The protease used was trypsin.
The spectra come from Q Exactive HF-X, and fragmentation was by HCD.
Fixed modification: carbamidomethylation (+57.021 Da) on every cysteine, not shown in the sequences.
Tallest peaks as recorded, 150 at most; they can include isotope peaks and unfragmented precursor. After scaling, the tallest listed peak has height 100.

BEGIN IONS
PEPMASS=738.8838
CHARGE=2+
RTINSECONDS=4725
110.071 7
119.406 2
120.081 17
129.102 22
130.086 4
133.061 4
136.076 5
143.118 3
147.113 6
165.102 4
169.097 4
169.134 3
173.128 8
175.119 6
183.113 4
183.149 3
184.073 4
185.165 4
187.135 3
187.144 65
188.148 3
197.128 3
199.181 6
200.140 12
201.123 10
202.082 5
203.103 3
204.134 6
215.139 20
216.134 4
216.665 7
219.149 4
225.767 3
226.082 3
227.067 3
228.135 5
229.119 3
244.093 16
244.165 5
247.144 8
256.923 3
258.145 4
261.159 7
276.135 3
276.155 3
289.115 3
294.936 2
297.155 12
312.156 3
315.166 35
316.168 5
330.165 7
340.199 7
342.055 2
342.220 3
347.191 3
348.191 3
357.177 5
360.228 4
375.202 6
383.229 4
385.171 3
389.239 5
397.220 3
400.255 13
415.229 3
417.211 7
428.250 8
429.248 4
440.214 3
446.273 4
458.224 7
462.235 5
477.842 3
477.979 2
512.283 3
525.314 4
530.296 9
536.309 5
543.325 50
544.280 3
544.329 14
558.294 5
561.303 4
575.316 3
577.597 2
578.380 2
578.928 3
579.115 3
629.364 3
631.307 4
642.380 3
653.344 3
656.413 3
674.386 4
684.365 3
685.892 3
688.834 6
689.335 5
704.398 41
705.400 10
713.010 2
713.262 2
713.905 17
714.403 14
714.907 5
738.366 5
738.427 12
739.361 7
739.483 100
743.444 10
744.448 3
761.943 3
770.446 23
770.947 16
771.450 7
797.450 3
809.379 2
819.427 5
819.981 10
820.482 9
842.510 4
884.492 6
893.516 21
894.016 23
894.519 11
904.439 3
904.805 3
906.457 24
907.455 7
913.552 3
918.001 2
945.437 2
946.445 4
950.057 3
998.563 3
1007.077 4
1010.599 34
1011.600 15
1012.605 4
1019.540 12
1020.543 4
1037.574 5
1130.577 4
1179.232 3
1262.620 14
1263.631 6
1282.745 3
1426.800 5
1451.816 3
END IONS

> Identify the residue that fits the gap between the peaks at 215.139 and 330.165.
Spacing 115.026 -> aspartate (D), residue mass 115.027.

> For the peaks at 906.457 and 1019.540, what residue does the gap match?
Between the peaks lies a gap of 113.083, matching leucine or isoleucine (L/I), for which the residue mass is 113.084.

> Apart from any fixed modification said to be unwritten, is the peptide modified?
Modifications to report: none.

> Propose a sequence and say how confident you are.
TIDQISDPAFLEK (very high, 99%)

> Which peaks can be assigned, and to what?
120.08 [imm F], 129.10 [y1-H2O+], 130.09 [y1-NH3+], 147.11 [y1+], 187.14 [a2+], 188.15 [a2+ isotope], 197.13 [b2-H2O+], 215.14 [b2+], 258.15 [y2-H2O+], 276.16 [y2+], 312.16 [b3-H2O+], 316.17 [internal PAF], 330.17 [b3+], 357.18 [internal IDQ], 389.24 [y3+], 429.25 [internal PAFL], 440.21 [b4-H2O+], 458.22 [b4+], 536.31 [y4+], 558.29 [internal PAFLE], 704.40 [y6+], 705.40 [y6+ isotope], 819.43 [y7+], 906.46 [y8+], 907.46 [y8+ isotope], 1019.54 [y9+], 1020.54 [y9+ isotope], 1130.58 [y10-NH3+], 1262.62 [y11+], 1263.63 [y11+ isotope]